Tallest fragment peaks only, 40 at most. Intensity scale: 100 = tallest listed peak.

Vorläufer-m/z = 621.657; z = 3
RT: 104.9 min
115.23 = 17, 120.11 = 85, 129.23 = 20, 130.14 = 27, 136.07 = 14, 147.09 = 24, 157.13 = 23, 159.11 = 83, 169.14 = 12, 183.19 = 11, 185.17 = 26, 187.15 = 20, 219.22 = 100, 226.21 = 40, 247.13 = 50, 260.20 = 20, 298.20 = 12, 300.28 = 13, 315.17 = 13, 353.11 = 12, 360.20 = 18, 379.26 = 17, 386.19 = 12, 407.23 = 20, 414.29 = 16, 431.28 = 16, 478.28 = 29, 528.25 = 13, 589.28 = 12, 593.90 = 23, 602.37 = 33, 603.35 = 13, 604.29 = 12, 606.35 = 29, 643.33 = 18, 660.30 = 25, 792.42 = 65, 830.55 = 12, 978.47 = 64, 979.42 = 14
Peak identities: y1 147.09 | y2 260.20 | y3 407.23 | y4 478.28 | y5 606.35 | y6 792.42 | y7 978.47 | y9^2 602.37 | b2 247.13 | b3 360.20 | b4 431.28 | b6 660.30 | b7^2 379.26 | y5-NH3 589.28 | b5-H2O 528.25 | b6-NH3 643.33 | a2 219.22 | Imm-F 120.11 | Imm-W 159.11 | y7 iso1 979.42
Proposed sequence: FVIADNPQWWQAFLK
Confidence: 99%
Modifications: none; Formula: C92H127N21O21; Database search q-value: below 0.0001

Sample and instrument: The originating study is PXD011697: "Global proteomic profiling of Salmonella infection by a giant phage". The sample under study is from Salmonella phage SPN3US. Experimental condition: material: cells; medium: M9CA medium with glucose. For digestion, trypsin was used. Acquired on Orbitrap Fusion Lumos. Low-resolution MS/MS; allow 0.5 m/z on fragment masses.